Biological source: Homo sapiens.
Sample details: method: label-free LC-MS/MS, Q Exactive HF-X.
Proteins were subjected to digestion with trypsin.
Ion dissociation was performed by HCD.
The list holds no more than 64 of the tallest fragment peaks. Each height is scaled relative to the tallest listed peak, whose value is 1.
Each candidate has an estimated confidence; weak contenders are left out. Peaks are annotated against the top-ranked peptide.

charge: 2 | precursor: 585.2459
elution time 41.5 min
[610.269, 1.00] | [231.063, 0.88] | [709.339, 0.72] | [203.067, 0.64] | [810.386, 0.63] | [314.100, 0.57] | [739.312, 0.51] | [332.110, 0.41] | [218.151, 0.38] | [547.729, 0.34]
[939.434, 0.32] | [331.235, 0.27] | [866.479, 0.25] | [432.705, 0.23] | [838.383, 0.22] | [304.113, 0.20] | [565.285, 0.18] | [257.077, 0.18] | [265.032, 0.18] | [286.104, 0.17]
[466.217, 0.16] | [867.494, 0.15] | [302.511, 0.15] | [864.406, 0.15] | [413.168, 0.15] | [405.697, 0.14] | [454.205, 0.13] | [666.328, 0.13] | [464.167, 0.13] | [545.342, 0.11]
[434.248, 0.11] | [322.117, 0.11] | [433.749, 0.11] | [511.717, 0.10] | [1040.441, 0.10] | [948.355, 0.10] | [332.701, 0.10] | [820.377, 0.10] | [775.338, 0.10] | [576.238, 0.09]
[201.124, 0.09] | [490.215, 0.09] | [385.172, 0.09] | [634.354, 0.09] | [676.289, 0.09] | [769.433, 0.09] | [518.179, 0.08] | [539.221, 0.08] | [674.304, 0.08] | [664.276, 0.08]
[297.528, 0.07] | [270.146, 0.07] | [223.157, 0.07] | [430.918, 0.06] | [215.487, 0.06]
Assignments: y2-NH3+ = 201.12, a2+ = 203.07, y2+ = 218.15, b2+ = 231.06, a3+ = 304.11, b3-H2O+ = 314.10, y3+ = 331.24, b3+ = 332.11, b4-H2O+ = 413.17, parent-H2O++ = 576.24, y4+ = 739.31, y5+ = 838.38, y6+ = 939.43
Likeliest peptide: DDTVC(gsh)LAK 0.90
Modified residues: glutathionylation on C5 | Theoretical neutral mass: 1168.4740 Da | Mass error: +2.8 ppm | Explained intensity: 40% | Backbone bonds with an ion: 5 of 7 | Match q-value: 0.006 | From protein: Serotransferrin (TF, P02787) | Residues: 652-659 | Precursor neutral mass: 1168.477 Da